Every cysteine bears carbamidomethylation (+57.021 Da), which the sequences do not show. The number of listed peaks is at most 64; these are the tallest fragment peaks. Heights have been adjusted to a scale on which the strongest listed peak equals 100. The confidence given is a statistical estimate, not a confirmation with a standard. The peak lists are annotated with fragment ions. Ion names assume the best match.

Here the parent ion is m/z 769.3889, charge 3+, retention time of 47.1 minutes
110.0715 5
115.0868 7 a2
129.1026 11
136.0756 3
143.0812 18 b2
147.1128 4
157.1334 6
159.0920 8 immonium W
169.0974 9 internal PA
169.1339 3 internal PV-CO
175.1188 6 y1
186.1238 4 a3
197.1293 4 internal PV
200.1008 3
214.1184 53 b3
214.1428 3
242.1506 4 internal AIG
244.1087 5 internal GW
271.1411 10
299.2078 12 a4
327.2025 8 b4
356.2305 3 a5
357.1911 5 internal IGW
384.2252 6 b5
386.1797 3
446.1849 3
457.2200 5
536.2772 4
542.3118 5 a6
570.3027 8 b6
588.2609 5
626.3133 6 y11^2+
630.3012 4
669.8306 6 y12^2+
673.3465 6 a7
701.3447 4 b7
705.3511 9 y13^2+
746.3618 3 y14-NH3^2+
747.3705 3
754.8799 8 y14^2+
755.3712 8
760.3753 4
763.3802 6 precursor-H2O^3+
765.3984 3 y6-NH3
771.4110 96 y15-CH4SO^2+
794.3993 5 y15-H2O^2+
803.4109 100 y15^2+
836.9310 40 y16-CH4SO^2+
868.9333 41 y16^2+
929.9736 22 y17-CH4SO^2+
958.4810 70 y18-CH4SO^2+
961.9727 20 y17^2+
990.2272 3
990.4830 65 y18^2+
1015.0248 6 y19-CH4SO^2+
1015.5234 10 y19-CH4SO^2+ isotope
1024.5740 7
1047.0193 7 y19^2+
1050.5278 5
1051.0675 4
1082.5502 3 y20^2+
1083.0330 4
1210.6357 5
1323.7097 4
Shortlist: {"AAAIGWMPVASGPM[Oxidation]PAPPRQER": "99%"}
PTMs: oxidation on M14; Matched intensity: 86%; Cleavages seen: 11 of 21; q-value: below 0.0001; Measured neutral mass: 2305.145 Da

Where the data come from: Organisms in this study: Homo sapiens and Mus musculus. Conditions of this sample: strain: C57BL/6; material: cerebellum; genotype: wild type; extract: whole tissue lysate (8 M urea); method: Orbitrap Exploris 480. Proteolysis: trypsin. The fragmentation method was HCD.